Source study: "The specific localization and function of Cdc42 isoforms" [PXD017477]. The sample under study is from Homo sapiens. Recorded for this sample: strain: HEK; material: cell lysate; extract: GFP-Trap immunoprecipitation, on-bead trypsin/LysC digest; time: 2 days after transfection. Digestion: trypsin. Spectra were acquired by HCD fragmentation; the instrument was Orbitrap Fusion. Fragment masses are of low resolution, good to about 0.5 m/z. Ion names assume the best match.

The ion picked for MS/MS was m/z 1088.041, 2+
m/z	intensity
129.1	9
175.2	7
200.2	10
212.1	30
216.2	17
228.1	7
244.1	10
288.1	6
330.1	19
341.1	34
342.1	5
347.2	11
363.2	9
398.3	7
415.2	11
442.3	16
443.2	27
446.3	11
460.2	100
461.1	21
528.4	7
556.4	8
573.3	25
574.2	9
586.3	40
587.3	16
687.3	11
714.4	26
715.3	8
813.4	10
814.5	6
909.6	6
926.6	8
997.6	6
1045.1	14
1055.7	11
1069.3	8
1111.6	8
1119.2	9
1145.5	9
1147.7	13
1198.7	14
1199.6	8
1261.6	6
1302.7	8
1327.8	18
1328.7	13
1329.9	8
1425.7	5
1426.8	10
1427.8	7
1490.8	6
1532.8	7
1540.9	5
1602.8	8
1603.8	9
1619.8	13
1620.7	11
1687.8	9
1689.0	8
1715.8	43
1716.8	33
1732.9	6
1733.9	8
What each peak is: {"216.2": "b(2)", "330.1": "b(3)", "363.2": "y(3)", "415.2": "a(4)", "442.3": "y(4)-18", "443.2": "b(4)", "460.2": "y(4)", "461.1": "y(4) 13C", "528.4": "a(5)", "556.4": "b(5)", "573.3": "y(5)", "574.2": "y(5) 13C", "1302.7": "y(11)", "1532.8": "y(13)", "1619.8": "y(14)", "1620.7": "y(14) 13C", "1687.8": "a(15)", "1715.8": "b(15)", "1716.8": "b(15) 13C", "1732.9": "y(15)"}
ID: SQNILSTEEERTTLLPNET (0.99)
Mods: none
Chemical formula: C90H151N25O37
Monoisotopic mass: 2174.0703 Da
Explained intensity: 45%
Bond coverage: 9 of 18
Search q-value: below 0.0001
Source protein: MFS-type transporter SLC18B1 (SLC18B1, Q6NT16)
Location: 438-456
Precursor neutral mass: 2174.067 Da